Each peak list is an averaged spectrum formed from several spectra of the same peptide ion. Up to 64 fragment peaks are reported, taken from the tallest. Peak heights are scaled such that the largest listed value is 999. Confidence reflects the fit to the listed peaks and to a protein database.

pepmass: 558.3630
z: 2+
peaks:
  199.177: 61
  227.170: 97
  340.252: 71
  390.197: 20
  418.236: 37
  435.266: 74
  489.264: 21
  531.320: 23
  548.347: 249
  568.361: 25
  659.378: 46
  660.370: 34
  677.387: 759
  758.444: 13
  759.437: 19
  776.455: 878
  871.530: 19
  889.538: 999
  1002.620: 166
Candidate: LLLVELFLR 99%
Chemical formula: C55H94N12O12 | Residues whose order the peaks leave open: F7-R9
Peak assignments: y3 = 435.266, y4 = 548.347, y5 = 677.387, y6 = 776.455, y7 = 889.538, y8 = 1002.620, b2 = 227.170, b3 = 340.252, b5 = 568.361, y3-NH3 = 418.236, y4-NH3 = 531.320, y5-H2O = 659.378, y6-H2O = 758.444, y7-H2O = 871.530, a2 = 199.177, int(ELF) = 390.197, int(VELF) = 489.264, y5-H2O isotope = 660.370

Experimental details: The analysed material came from Zea mays. How were the ions fragmented? By CID.